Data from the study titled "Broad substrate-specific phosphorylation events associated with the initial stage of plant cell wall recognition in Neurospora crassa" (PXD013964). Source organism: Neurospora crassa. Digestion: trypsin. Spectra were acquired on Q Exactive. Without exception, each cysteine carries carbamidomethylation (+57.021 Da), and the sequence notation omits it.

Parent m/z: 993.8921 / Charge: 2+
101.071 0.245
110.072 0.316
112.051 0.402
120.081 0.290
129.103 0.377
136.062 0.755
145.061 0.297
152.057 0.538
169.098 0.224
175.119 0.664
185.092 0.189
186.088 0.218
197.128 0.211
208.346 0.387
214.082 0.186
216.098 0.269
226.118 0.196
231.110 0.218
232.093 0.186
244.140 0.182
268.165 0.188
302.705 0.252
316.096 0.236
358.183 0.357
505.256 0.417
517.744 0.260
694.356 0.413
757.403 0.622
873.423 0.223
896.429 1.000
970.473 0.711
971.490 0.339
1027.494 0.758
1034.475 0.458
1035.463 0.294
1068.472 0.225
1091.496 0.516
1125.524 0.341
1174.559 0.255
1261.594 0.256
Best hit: SGSQGM(+15.99)SFGPPTSM(+15.99)FNS(+79.97)R (0.90)
Elemental formula: C78H120N23O32PS2; Backbone bonds with an ion: 3 of 17; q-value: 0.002; Precursor neutral mass: 1985.770 Da; Order not fixed by the main ion series: S1-G2, Q4-S17
Labelled peaks: 101.071 is Imm-Q, 120.081 is Imm-F, 145.061 is b2, 175.119 is y1, 214.082 is b3-H2O, 232.093 is b3, 244.140 is y2-H3PO4, 358.183 is y3-H3PO4, 505.256 is y4-H3PO4, 517.744 is y9-H3PO4 2+, 1034.475 is y9-H3PO4, 1091.496 is y10-H3PO4